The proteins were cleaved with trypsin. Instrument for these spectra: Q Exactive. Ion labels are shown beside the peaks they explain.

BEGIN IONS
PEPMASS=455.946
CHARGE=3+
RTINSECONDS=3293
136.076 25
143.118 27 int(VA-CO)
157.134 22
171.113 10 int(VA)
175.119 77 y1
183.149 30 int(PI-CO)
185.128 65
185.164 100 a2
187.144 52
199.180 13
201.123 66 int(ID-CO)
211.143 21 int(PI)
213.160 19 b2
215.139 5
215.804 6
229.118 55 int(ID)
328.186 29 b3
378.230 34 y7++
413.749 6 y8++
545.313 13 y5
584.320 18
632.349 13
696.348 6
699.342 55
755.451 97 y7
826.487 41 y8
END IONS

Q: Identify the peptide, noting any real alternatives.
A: VIDLVAPIGKGQR
Certainty: 0.99
Other possibilities: none close

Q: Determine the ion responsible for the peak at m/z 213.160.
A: Ion b2 is the peak at m/z 213.160: the first 2 residues (VI), charge 1+.